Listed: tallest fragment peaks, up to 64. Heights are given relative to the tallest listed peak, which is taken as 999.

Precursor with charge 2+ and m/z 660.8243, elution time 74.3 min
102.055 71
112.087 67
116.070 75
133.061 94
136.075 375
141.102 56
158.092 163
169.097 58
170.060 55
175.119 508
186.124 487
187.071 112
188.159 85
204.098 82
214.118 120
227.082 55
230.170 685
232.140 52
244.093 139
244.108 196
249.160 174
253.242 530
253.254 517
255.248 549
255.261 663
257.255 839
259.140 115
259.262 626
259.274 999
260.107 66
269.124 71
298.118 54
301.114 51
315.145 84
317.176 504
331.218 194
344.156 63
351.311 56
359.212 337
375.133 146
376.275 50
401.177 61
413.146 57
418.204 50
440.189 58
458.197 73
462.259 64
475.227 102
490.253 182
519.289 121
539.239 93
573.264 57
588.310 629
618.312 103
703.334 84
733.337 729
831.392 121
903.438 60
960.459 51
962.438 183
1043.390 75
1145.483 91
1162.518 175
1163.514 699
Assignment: [TMT6plex]-EMQDLGGGER [99%]
PTMs: a TMT 6/10/11-plex tag on the N-terminus
Elemental formula: C50[13C]4H90N15[15N]O20S
Share of listed intensity explained: 35%
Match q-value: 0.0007
Protein: Desmoglein-1 (DSG1, Q02413)
Protein positions: 641-650
Protein's organism: Homo sapiens
Marked peaks: 102.055 is imm. E | 112.087 is imm. R-NH3 | 158.092 is y1-NH3 | 175.119 is y1 | 230.170 is intact tag | 244.093 is GGE internal | 301.114 is GGGE internal | 331.218 is a1 | 344.156 is y3-NH3 | 359.212 is b1 | 375.133 is MQD internal | 401.177 is y4-NH3 | 418.204 is y4 | 458.197 is y5-NH3 | 462.259 is a2 | 475.227 is y5 | 490.253 is b2 | 588.310 is y6 | 618.312 is b3 | 703.334 is y7 | 733.337 is b4 | 831.392 is y8 | 903.438 is b6 | 960.459 is b7 | 962.438 is y9

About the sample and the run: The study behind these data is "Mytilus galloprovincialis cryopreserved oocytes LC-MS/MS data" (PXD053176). The sample originates from Mytilus galloprovincialis. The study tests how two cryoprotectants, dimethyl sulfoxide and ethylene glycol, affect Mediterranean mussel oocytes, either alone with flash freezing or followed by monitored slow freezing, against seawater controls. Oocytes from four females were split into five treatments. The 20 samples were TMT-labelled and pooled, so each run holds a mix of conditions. Conditions of this sample: material: oocytes; multiplexed conditions: seawater control, DMSO 1.5 M, ethylene glycol 1.5 M, each cryoprotectant with flash freezing or monitored slow freezing; fraction: 1. enzyme=trypsin. Analysis was carried out on LTQ Orbitrap Elite.